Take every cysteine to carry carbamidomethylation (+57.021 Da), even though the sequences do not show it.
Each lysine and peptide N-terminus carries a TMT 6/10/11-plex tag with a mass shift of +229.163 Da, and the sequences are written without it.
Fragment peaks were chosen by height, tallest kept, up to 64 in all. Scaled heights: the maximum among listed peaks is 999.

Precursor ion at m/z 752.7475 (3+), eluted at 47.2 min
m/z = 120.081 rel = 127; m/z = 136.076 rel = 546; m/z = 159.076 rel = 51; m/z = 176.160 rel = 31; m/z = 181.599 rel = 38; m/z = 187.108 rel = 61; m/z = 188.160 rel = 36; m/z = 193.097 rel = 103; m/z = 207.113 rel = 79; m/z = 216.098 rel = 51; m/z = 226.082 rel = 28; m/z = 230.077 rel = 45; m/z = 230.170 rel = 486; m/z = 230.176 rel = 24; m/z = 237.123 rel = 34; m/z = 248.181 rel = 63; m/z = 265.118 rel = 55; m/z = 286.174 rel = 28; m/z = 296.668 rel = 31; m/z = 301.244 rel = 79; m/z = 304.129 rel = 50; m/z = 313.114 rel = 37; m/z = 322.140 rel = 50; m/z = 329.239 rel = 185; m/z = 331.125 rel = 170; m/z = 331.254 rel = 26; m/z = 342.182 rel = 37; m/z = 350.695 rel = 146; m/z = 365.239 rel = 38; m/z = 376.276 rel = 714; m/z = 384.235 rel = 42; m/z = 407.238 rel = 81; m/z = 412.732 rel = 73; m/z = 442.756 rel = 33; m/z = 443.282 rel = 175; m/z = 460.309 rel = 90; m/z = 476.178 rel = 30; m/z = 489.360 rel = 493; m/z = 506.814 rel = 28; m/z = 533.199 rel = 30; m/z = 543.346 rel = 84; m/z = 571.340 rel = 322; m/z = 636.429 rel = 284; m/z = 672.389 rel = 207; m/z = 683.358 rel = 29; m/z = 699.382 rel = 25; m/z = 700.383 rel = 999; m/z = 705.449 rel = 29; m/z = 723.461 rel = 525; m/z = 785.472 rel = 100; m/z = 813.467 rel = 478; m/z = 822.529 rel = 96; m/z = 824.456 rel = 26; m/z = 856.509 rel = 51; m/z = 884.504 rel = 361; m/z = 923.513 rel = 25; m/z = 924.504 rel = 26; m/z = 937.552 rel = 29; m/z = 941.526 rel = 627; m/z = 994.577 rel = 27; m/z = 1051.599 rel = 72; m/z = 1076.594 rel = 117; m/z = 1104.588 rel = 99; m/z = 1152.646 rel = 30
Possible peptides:
1. VNQELAGYTGGDVSFIK: secure
Modifications: only the fixed ones
Molecular formula: C96[13C]8H164N22[15N]2O31
Explained intensity: 87%
From protein: Sorting and assembly machinery component 50 homolog (Samm50, Q6AXV4)
Organism: Rattus norvegicus
Observed mass: 2255.221 Da
Residues the ladder does not order: none
Peak annotations:
  700.38 b4
  376.28 y1
  941.53 b7
  136.08 imm. Y
  723.46 y4
  489.36 y2
  230.17 tag ion
  813.47 b5
  884.50 b6
  571.34 b3
  636.43 y3
  672.39 a4
  329.24 b1
  443.28 b2
  331.13 int TGGD
  120.08 imm. F
  1076.59 a8
  785.47 a5
  1104.59 b8
  822.53 y5
  543.35 a3
  301.24 a1
  1051.60 y8
  187.11 int VS
  265.12 int YT
  159.08 int TG
  216.10 int TGG
  856.51 a6
  304.13 int GYT-H2O
  322.14 int GYT
  230.08 int GGD
  237.12 int YT-CO
  1152.65 y9
  937.55 y6
  705.45 y4-H2O
  683.36 b4-NH3
  994.58 y7
  924.50 b7-NH3
  923.51 b7-H2O

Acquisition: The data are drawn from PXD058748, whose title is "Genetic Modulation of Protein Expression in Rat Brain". The biological source of the sample is Rattus norvegicus. Sample details: material: whole brain. Proteolysis: trypsin. Spectra were acquired by HCD fragmentation; the instrument was Orbitrap Fusion.